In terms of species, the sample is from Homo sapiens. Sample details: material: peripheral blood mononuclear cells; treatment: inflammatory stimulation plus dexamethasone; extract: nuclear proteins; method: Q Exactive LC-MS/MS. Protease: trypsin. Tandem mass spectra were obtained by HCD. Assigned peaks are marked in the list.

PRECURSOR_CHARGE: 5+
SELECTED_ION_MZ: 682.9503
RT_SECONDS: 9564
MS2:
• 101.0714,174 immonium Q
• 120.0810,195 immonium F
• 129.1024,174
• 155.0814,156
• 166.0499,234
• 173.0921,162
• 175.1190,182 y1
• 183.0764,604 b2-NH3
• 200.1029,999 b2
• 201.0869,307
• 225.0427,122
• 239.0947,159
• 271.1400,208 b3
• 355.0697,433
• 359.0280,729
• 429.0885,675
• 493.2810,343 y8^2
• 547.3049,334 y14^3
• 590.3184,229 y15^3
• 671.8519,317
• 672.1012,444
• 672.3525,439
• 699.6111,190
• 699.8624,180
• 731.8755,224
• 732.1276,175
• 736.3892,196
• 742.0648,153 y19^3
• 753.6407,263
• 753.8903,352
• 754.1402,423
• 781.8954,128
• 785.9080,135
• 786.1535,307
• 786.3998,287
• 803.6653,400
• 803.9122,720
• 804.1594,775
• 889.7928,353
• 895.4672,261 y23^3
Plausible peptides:
1. AQAEAQQPTFDALRDELRGAQEVGERLQQR (prob. 0.90)
Mods: none
Chemical formula: C142H232N48O50
Monoisotopic mass: 3409.7087 Da
Precursor mass error: +1.9 ppm
Explained intensity: 28%
Backbone bonds with an ion: 8 of 29
Protein match: Plectin (PLEC, Q15149)
Precursor neutral mass: 3409.715 Da
Stretches of unproven order: A1-Q2, E4-Q7, P8-D11, A12-D15, L17-E22, V23-Q29